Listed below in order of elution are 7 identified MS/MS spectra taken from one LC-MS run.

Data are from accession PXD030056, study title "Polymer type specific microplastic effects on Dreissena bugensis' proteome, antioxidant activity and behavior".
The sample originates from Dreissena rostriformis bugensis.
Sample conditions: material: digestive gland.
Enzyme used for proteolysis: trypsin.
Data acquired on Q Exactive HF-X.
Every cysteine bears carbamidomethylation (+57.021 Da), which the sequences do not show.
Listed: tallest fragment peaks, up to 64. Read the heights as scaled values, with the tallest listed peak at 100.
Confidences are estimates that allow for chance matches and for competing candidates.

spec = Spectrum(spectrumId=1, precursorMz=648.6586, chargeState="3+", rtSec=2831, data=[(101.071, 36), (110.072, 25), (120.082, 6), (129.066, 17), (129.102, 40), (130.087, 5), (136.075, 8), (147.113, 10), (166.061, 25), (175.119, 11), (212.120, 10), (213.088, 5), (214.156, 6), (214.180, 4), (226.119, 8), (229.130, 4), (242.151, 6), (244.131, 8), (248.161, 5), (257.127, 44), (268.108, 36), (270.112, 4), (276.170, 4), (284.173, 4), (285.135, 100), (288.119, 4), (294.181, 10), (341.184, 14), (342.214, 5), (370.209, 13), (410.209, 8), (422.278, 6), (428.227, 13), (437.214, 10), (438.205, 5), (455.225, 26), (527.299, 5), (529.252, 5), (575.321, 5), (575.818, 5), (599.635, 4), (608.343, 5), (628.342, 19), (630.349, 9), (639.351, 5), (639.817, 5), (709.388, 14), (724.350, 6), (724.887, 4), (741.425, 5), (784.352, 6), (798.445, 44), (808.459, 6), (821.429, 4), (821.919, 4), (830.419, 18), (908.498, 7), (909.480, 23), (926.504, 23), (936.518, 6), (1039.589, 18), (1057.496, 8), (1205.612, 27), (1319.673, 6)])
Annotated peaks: 147.113: y1 | 294.181: y2 | 422.278: y3 | 608.343: y5 | 709.388: y6 | 808.459: y7 | 936.518: y8 | 1205.612: y11 | 1319.673: y12 | 830.419: y15++ | 599.635: y16+++ | 285.135: b2 | 129.102: y1-H2O | 130.087: y1-NH3 | 276.170: y2-H2O | 821.429: y15-H2O++ | 821.919: y15-NH3++ | 438.205: b8-H2O++ | 288.119: internal-TAD | 341.184: internal-PDK | 455.225: internal-PDKN | 101.071: immonium Q | 110.072: immonium H | 120.082: immonium F
Ranking:
- FHPDKNPGDQVTADKFK (0.99)
Formula: C87H130N24O27; Error: +0.1 ppm

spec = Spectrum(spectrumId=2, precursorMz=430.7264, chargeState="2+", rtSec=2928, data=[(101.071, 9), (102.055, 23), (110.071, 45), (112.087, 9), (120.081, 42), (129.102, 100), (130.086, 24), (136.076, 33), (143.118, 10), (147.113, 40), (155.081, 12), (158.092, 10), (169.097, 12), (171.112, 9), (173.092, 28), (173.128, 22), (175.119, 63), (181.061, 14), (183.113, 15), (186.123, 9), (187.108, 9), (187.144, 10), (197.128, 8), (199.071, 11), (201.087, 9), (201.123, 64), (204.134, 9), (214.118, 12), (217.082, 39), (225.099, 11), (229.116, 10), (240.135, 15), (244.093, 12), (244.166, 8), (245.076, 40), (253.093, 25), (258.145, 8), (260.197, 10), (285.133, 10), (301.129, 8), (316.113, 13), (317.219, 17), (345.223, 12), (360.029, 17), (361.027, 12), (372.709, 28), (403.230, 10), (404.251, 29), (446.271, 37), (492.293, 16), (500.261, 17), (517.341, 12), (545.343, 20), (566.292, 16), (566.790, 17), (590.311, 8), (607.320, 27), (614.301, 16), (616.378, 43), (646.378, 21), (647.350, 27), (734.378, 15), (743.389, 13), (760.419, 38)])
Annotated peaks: 175.119: y1 | 345.223: y3 | 446.271: y4 | 545.343: y5 | 616.378: y6 | 245.076: b2 | 316.113: b3 | 158.092: y1-NH3 | 217.082: a2 | 240.135: internal-VTG-H2O | 258.145: internal-VTG | 102.055: immonium E | 112.087: immonium R-NH3
Ranking:
- DEAVTGLR (0.98)
Formula: C35H61N11O14; Error: -2.0 ppm

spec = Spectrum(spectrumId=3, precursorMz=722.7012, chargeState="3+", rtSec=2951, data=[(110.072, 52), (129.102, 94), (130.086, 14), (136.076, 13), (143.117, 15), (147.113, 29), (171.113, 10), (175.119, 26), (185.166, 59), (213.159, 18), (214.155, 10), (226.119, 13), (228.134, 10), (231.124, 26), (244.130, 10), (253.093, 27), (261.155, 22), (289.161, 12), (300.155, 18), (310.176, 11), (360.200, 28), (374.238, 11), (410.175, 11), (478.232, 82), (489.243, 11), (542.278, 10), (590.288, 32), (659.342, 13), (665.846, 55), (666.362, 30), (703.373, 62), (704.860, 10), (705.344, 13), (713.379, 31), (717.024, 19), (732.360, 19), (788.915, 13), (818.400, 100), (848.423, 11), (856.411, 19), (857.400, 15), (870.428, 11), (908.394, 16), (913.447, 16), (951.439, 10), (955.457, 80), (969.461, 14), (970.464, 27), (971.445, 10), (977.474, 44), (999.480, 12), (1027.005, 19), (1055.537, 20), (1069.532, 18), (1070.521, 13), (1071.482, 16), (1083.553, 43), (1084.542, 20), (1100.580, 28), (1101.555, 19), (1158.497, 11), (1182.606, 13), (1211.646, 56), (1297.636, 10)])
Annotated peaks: 175.119: y1 | 289.161: y2 | 360.200: y3 | 489.243: y4 | 590.288: y5 | 703.373: y6 | 818.400: y7 | 955.457: y8 | 478.232: y8++ | 848.423: y14++ | 977.474: y16++ | 1027.005: y17++ | 213.159: b2 | 856.411: b7 | 970.464: b8 | 1083.553: b9 | 542.278: b9++ | 1211.646: b10 | 732.360: b12++ | 788.915: b13++ | 665.846: b11-H2O++ | 185.166: a2 | 717.024: p-NH3+++ | 228.134: internal-NI | 253.093: internal-HD | 110.072: immonium H
Ranking:
- LVEENRDNIKHDLTEANR (0.99)
Formula: C89H148N30O33; Error: -0.3 ppm

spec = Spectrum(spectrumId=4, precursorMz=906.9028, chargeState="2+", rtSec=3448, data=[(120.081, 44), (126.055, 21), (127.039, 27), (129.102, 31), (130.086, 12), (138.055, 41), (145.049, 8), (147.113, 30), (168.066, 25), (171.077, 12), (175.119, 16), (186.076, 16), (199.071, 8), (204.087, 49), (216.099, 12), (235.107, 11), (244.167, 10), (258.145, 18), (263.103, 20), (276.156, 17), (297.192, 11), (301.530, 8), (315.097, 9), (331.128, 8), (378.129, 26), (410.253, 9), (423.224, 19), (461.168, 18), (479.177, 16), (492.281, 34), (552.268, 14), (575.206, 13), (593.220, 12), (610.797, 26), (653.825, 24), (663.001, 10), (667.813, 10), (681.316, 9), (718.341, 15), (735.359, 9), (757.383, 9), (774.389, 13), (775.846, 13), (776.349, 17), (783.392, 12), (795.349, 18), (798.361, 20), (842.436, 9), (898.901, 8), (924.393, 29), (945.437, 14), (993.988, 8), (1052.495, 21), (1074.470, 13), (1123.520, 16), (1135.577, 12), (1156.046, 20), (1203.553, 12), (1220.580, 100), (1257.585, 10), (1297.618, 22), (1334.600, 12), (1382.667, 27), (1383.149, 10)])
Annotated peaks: 147.113: y1 | 276.156: y2 | 423.224: y3 | 552.268: y4 | 681.316: y5 | 795.349: y6 | 924.393: y7 | 1052.495: y8 | 1123.520: y9 | 1220.580: y10 | 610.797: y10++ | 667.813: y11++ | 718.341: y12++ | 775.846: y13++ | 263.103: b2 | 378.129: b3 | 479.177: b4 | 593.220: b5 | 129.102: y1-H2O | 130.086: y1-NH3 | 258.145: y2-H2O | 1203.553: y10-NH3 | 461.168: b4-H2O | 575.206: b5-H2O | 235.107: a2 | 216.099: internal-TN | 297.192: internal-PAK | 120.081: immonium F | 776.349: y13++ iso1
Ranking:
- FDDTNPAKENEEFEK (0.99)
Formula: C78H113N19O31; Error: +3.3 ppm

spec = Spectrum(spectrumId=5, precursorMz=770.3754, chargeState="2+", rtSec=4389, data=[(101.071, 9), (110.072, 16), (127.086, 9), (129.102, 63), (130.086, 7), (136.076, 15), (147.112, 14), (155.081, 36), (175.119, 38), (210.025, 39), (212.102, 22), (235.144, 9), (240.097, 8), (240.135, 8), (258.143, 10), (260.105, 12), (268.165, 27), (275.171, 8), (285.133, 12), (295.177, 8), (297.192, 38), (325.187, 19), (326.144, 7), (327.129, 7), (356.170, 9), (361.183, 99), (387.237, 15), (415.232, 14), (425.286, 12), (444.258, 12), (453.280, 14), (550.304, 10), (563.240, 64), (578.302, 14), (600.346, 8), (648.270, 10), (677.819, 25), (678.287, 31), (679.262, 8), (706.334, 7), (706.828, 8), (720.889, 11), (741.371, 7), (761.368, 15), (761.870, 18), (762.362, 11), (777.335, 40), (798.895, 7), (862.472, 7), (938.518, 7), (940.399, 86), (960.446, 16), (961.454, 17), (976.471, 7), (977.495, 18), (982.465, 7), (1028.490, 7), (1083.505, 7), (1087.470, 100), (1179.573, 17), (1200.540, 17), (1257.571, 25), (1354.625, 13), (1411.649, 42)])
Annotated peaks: 175.119: y1 | 361.183: y3 | 563.240: y5 | 777.335: y7 | 940.399: y8 | 1087.470: y9 | 1200.540: y10 | 1257.571: y11 | 1354.625: y12 | 677.819: y12++ | 1411.649: y13 | 706.334: y13++ | 453.280: b5 | 600.346: b6 | 862.472: b8 | 977.495: b9 | 1179.573: b11 | 425.286: a5 | 761.368: p-H2O++ | 761.870: p-NH3++ | 127.086: internal-GP-CO | 155.081: internal-GP | 212.102: internal-GPG | 268.165: internal-PGL | 325.187: internal-GPGL | 415.232: internal-PGLF | 136.076: immonium Y
Ranking:
- KGPGLFYVDSDGER (0.99)
Formula: C68H102N18O23; Error: -0.2 ppm

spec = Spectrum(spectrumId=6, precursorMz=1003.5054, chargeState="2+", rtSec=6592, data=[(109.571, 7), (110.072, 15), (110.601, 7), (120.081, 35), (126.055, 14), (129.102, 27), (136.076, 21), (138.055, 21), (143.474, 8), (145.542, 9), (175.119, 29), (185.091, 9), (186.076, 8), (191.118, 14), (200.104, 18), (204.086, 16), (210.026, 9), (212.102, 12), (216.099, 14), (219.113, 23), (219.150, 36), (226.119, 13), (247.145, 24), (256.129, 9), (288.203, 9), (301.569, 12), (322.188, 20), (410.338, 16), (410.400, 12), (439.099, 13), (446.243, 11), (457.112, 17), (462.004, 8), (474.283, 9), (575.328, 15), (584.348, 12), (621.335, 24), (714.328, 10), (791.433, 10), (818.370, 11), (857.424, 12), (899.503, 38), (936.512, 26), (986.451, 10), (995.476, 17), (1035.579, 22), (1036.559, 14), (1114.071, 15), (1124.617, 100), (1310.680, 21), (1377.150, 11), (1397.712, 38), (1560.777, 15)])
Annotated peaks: 175.119: y1 | 288.203: y2 | 474.283: y3 | 575.328: y4 | 899.503: y7 | 1124.617: y9 | 1310.680: y11 | 1397.712: y12 | 1560.777: y13 | 247.145: b2 | 446.243: b4 | 219.150: a2 | 200.104: internal-AQ | 226.119: internal-PQ | 120.081: immonium F | 136.076: immonium Y
Ranking:
- FVAQYSGEPQPQVTWLR (0.99)
Formula: C93H136N24O26; Error: -4.7 ppm

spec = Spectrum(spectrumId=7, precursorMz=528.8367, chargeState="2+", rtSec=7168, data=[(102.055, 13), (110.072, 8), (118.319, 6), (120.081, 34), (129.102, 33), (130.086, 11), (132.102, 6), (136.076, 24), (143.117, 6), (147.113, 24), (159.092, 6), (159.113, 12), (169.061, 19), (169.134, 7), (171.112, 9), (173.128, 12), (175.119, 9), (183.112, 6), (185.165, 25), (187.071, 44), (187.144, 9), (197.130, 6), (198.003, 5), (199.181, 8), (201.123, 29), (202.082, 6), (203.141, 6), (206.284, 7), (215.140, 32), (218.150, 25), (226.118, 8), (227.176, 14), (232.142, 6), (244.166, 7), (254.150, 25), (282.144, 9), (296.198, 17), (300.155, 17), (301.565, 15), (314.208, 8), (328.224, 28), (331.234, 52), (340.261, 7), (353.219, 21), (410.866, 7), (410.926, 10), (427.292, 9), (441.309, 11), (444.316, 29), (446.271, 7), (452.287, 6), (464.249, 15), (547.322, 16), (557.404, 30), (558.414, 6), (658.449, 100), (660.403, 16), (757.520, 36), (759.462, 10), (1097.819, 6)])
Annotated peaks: 147.113: y1 | 218.150: y2 | 331.234: y3 | 444.316: y4 | 557.404: y5 | 658.449: y6 | 757.520: y7 | 187.071: b2 | 300.155: b3 | 129.102: y1-H2O | 130.086: y1-NH3 | 201.123: y2-NH3 | 314.208: y3-NH3 | 427.292: y4-NH3 | 169.061: b2-H2O | 282.144: b3-H2O | 102.055: a1 | 143.117: internal-GL-CO | 171.112: internal-GL | 187.144: internal-TL-CO | 197.130: internal-TL-H2O | 199.181: internal-LI-CO | 215.140: internal-TL | 227.176: internal-LI | 328.224: internal-TLI | 340.261: internal-LIL | 441.309: internal-TLIL
Ranking:
- EGLVTLILAK (0.99)
Formula: C49H89N11O14; Error: -0.2 ppm